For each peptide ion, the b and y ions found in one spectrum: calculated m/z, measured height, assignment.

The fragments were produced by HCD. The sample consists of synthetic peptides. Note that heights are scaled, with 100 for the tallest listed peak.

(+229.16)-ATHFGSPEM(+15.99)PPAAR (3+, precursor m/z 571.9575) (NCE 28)
175.12   12 <y1>
246.16   2 <y2>
270.16   32 <b3++>
329.67   3 <y6++>
343.69   27 <b4++>
372.21   47 <b5++>
402.26   5 <b2>
414.25   9 <y4>
415.72   70 <b6++>
442.72   100 <y8++>
464.25   3 <b7++>
486.23   15 <y9++>
511.30   79 <y5>
528.77   37 <b8++>
539.31   66 <b3>
588.28   8 <y11++>
602.29   37 <b9++>
650.81   2 <b10++>
658.33   20 <y6>
686.38   7 <b4>
734.86   2 <b12++>
743.40   10 <b5>
770.38   3 <b13++>
787.38   10 <y7>
830.44   37 <b6>
884.43   37 <y8>
971.46   6 <y9>
1028.48   14 <y10>
1175.55   3 <y11>

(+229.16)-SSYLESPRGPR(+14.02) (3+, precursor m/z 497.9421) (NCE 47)
172.11   8 <y3++>
189.13   26 <y1>
286.19   6 <y2>
298.68   10 <y5++>
317.20   20 <b1>
342.20   24 <y6++>
343.21   19 <y3>
404.23   82 <b2>
463.26   3 <y8++>
567.30   100 <b3>
588.31   6 <y10++>
652.35   5 <b10++>
680.38   34 <b4>
683.39   3 <y6>
809.42   14 <b5>
812.44   3 <y7>
896.46   3 <b6>

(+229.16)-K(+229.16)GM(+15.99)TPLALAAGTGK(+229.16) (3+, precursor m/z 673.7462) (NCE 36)
267.68   2 <y3++>
294.22   2 <b1++>
376.28   12 <y1>
396.25   6 <b3++>
433.30   37 <y2>
446.77   22 <b4++>
495.30   2 <b5++>
534.34   26 <y3>
551.84   54 <b6++>
564.35   2 <y10++>
587.36   100 <b7++>
591.37   88 <y4>
643.90   56 <b8++>
662.40   85 <y5>
679.42   37 <b9++>
714.94   12 <b10++>
733.44   72 <y6>
743.45   4 <b11++>
791.48   2 <b3>
793.97   1 <b12++>
846.52   27 <y7>
892.53   5 <b4>
917.56   18 <y8>
1030.65   3 <y9>
1102.67   2 <b6>
1127.70   14 <y10>
1173.71   4 <b7>
1228.75   1 <y11>
1286.79   1 <b8>

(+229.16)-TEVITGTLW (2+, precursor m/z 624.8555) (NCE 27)
205.10   58 <y1>
318.18   22 <y2>
559.33   21 <b3>
672.41   62 <b4>
773.46   32 <b5>
830.48   24 <b6>
931.53   100 <b7>
1044.61   58 <b8>

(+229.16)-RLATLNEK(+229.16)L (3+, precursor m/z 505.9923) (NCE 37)
132.10   17 <y1>
193.64   25 <b1++>
285.70   8 <b3++>
336.22   42 <b4++>
386.27   8 <b1>
392.77   25 <b5++>
449.79   67 <b6++>
489.36   100 <y2>
514.31   58 <b7++>
618.40   58 <y3>
732.45   75 <y4>
784.52   8 <b5>
845.53   17 <y5>
898.57   17 <b6>
1027.61   17 <b7>